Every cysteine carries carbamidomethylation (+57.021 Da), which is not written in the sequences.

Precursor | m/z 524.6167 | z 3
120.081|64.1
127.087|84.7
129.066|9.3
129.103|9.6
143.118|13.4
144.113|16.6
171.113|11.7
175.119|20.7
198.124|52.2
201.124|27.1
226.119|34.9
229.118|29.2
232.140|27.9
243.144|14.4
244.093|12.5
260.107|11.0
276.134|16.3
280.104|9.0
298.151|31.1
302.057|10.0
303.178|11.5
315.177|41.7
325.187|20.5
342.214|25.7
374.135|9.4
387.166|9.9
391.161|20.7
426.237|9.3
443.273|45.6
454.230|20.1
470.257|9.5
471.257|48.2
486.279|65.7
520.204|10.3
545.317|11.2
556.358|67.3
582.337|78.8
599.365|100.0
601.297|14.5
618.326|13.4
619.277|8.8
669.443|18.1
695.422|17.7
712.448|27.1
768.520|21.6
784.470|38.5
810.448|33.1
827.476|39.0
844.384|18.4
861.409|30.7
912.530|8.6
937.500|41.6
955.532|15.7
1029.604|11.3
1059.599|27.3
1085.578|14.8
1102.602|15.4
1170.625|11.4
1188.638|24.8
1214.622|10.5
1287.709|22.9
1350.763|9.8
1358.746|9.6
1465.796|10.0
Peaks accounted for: none
Possible sequences: not identified

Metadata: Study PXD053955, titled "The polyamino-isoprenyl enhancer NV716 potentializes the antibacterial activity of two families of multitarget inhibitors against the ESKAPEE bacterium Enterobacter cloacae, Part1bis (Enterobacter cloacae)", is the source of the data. The biological material was derived from Enterobacter cloacae. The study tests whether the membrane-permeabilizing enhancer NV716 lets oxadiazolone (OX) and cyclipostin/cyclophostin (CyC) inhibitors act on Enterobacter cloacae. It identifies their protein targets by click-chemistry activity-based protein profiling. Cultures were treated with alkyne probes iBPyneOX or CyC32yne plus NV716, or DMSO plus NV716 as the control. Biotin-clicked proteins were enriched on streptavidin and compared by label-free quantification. The digest was prepared with trypsin. The data come from Q Exactive Plus. Processing: isotope clusters collapsed and converted to charge 1; other peaks left as measured.